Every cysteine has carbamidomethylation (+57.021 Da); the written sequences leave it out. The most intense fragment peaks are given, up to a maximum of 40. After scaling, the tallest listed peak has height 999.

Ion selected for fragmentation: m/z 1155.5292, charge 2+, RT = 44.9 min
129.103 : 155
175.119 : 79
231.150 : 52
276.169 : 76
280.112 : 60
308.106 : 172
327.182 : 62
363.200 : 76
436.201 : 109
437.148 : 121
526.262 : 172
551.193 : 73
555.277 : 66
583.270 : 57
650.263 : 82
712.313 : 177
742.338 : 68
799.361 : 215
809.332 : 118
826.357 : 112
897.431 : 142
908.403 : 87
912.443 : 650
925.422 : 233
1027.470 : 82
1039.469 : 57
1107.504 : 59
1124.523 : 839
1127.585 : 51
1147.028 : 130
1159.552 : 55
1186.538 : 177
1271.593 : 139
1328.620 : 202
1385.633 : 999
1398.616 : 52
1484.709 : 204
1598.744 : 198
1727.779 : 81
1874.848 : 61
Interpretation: KFCFENVGGFPDLGSEYSTR
Posterior probability: 0.99
Bonds covered: 16 of 19
Fragment annotation: {"175.119": "y1", "276.169": "b2", "280.112": "internal FC-28", "308.106": "internal FC", "363.200": "y3", "436.201": "b3", "437.148": "internal CFE", "526.262": "y4", "551.193": "internal CFEN", "555.277": "a4", "583.270": "b4", "712.313": "b5", "742.338": "y6", "799.361": "y7", "809.332": "b6-17", "826.357": "b6", "897.431": "a7", "908.403": "b7-17", "912.443": "y8", "925.422": "b7", "1027.470": "y9", "1039.469": "b9", "1107.504": "y10-17", "1124.523": "y10", "1186.538": "b10", "1271.593": "y11", "1328.620": "y12", "1385.633": "y13", "1398.616": "b12", "1484.709": "y14", "1598.744": "y15", "1727.779": "y16", "1874.848": "y17"}

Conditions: Experimental condition: run type: standard. MS2 fragmentation method: HCD. The peptides are synthetic standards.